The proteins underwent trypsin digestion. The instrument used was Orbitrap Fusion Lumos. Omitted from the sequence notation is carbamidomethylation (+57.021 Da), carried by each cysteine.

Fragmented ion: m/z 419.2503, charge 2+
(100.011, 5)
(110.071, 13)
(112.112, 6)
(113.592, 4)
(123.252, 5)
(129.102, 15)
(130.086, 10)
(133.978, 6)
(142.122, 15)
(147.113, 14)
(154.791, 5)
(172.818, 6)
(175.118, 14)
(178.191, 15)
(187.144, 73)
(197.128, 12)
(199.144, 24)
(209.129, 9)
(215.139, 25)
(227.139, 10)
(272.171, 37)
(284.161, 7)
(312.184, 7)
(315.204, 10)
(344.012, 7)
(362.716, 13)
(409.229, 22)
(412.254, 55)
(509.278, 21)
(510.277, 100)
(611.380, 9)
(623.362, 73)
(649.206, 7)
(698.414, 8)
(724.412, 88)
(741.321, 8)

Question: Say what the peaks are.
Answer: y1 +R (175.12); y2 +P (272.17); y3 +H (409.23); y4 +T (510.28); y5 +I (623.36); y5 2+ (312.18); y6 +T (724.41); b2 +IT (215.14); b2-H2O (197.13); a2 (187.14); imm H (110.07)

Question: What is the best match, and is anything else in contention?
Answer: ITITHPR (prob. 0.99)

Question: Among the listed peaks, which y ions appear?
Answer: y1, y2, y3, y4, y5 and y6.

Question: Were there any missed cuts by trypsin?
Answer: No, none.

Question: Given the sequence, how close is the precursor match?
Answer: -0.9 ppm, based on a calculated m/z of 419.2507.

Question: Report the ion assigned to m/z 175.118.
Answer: m/z 175.118 is y1: the last residue (R), charge 1+.